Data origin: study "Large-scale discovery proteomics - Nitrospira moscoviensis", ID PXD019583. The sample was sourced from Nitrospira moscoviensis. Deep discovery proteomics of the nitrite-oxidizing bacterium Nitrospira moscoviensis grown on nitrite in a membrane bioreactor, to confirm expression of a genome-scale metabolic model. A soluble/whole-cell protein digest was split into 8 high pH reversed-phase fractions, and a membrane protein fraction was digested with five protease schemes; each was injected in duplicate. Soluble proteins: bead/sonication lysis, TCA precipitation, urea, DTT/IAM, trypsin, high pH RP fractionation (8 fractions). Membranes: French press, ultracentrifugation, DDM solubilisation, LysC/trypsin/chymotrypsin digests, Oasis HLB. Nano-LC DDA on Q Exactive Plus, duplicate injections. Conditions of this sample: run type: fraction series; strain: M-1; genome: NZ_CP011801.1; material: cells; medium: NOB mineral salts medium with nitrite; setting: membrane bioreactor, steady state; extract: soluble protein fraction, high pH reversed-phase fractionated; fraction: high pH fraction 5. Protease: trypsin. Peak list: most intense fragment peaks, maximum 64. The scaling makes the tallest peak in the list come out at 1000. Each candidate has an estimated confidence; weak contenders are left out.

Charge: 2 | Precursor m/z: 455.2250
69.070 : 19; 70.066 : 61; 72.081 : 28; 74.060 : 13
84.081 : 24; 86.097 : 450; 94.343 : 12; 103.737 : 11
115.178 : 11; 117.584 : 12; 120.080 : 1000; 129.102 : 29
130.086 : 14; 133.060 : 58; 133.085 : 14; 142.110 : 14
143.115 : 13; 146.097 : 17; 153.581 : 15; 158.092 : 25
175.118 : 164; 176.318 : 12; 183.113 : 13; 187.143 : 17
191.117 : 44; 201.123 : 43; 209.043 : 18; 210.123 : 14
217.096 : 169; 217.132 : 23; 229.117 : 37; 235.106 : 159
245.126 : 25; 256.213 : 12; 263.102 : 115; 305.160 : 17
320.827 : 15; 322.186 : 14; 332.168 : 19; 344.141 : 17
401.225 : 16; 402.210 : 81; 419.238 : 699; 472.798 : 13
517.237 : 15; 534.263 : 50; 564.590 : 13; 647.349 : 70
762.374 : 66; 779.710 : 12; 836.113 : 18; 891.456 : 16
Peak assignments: 70.066 = Imm-P, 86.097 = Imm-L/I, 120.080 = Imm-F, 158.092 = y1-NH3+, 175.118 = y1+, 201.123 = int DI-CO, 217.132 = int PF-CO, 229.117 = int DI, 235.106 = a2+, 245.126 = int PF, 263.102 = b2+, 305.160 = y2-NH3+, 322.186 = y2+, 344.141 = int DID, 401.225 = y3-H2O+, 402.210 = y3-NH3+, 419.238 = y3+, 517.237 = y4-NH3+, 534.263 = y4+, 647.349 = y5+, 762.374 = y6+
Peptide matches:
#1 FDIDPFR (prob. 0.99)
Theoretical neutral mass: 908.4392 Da
Precursor mass error: -4.1 ppm
Share of listed intensity explained: 82%
From protein: 3-isopropylmalate dehydratase small subunit (leuD, A0A0K2GJQ3)
Taxon: Nitrospira moscoviensis
Precursor neutral mass: 908.435 Da